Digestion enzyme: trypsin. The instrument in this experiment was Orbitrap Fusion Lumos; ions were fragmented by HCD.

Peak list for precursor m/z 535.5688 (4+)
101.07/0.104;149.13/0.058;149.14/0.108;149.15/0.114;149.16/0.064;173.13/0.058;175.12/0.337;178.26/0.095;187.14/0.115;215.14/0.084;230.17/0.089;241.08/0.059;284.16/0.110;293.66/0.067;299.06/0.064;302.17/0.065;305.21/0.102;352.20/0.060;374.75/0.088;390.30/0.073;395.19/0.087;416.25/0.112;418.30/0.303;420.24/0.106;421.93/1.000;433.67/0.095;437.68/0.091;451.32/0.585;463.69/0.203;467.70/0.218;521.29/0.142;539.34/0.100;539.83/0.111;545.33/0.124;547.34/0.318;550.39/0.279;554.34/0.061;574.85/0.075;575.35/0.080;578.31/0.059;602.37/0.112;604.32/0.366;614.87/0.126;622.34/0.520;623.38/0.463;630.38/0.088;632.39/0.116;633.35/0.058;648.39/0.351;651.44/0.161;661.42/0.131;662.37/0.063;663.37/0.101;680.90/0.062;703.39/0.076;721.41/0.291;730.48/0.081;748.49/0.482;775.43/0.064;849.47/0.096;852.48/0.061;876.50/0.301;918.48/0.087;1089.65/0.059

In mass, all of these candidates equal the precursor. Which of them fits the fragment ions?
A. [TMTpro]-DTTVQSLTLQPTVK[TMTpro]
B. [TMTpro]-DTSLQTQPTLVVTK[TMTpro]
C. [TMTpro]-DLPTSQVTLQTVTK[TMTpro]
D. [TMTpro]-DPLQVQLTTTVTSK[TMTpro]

Answer: A ([TMTpro]-DTTVQSLTLQPTVK[TMTpro]). b and y ions matched in the spectrum: 10 for A, 6 for B, 4 for C and 3 for D.

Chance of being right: 0.99
Labelled peaks: {"y1 +K[TMTpro]": 451.32, "y2 +V": 550.39, "y3 +T": 651.44, "y4 +P": 748.49, "y4(2+)": 374.75, "b1 +[TMTpro]-D": 420.24, "b2 +T": 521.29, "b3 +T": 622.34, "b4 +V": 721.41, "b5 +Q": 849.47, "y4-H2O": 730.48, "b3-H2O": 604.32, "b4-H2O": 703.39, "b6-H2O": 918.48, "TTV-H2O internal": 284.16, "TTV internal": 302.17, "immonium Q": 101.07, "whole tag": 305.21}